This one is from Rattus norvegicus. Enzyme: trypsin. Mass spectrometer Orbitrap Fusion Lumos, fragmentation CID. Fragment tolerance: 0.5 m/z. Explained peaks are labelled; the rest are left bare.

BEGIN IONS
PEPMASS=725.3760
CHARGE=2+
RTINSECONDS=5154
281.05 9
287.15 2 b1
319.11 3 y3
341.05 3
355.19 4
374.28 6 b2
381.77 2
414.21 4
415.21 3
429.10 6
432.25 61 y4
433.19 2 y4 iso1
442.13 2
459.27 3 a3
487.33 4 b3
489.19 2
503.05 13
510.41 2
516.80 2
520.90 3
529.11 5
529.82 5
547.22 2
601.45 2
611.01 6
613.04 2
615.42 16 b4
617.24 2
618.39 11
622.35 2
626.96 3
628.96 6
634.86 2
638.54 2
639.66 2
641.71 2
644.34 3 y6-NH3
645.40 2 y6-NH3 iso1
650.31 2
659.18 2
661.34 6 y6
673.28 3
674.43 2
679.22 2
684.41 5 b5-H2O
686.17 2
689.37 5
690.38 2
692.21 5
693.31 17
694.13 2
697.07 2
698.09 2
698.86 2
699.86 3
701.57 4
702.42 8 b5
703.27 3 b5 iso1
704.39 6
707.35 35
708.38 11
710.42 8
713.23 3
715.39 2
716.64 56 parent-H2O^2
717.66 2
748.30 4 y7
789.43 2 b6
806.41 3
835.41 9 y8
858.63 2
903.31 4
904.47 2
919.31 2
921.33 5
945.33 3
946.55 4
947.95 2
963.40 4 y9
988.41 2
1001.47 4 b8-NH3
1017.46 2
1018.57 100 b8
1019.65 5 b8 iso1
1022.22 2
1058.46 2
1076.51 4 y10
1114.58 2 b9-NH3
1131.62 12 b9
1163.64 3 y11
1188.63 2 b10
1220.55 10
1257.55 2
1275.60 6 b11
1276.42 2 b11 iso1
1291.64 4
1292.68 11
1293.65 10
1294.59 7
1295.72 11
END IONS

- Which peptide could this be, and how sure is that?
    [TMT6plex]-GSLQSSNDLGSR, 99%

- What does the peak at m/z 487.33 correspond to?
  The ion observed at m/z 487.33 is b3. It represents the first 3 residues (GSL), charge 1+.